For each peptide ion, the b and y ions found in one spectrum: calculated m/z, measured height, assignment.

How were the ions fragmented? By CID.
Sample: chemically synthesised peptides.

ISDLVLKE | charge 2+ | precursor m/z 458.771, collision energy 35
• [148.060,320] "y1"
• [201.123,370] "b2"
• [276.155,350] "y2"
• [316.150,200] "b3"
• [385.245,180] "b7^2+"
• [389.239,500] "y3"
• [402.229,120] "y7^2+"
• [429.234,210] "b4"
• [488.308,480] "y4"
• [528.303,500] "b5"
• [601.392,200] "y5"
• [641.387,629] "b6"
• [716.419,999] "y6"
• [769.482,609] "b7"
• [803.451,549] "y7"

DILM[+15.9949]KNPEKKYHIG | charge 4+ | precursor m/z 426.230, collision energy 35
• [229.118,40] "b2"
• [324.515,50] "y8^3+"
• [373.221,40] "y6^2+"
• [414.718,40] "b7^2+"
• [454.240,60] "y11^3+"
• [479.239,10] "b8^2+"
• [486.269,280] "y8^2+"
• [491.934,999] "y12^3+"
• [529.629,10] "y13^3+"
• [543.287,20] "b9^2+"
• [607.338,10] "y10^2+"
• [680.856,10] "y11^2+"

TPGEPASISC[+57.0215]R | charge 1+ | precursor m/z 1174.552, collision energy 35
• [535.266,20] "y4"
• [622.298,20] "y5"
• [753.378,20] "b8"
• [790.388,959] "y7"
• [919.430,50] "y8"
• [976.452,999] "y9"
• [1000.440,30] "b10"
• [1073.504,60] "y10"

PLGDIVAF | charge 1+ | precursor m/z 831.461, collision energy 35
• [268.166,60] "b3"
• [336.192,10] "y3"
• [383.193,839] "b4"
• [449.276,10] "y4"
• [496.277,490] "b5"
• [564.303,20] "y5"
• [595.345,939] "b6"
• [621.324,80] "y6"
• [666.382,999] "b7"

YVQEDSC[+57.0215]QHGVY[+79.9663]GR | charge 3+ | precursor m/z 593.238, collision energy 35
• [232.140,49] "y2"
• [263.139,345] "b2"
• [384.663,49] "y6^2+"
• [391.198,210] "b3"
• [448.692,37] "y7^2+"
• [475.170,86] "y3"
• [520.240,123] "b4"
• [528.708,173] "y8^2+"
• [572.224,543] "y9^2+"
• [574.238,49] "y4"
• [629.737,580] "y10^2+"
• [631.260,62] "y5"
• [635.267,86] "b5"
• [652.272,12] "b11^2+"
• [694.258,950] "y11^2+"
• [722.299,25] "b6"
• [758.288,999] "y12^2+"
• [768.319,25] "y6"
• [773.787,37] "b12^2+"
• [807.822,173] "y13^2+"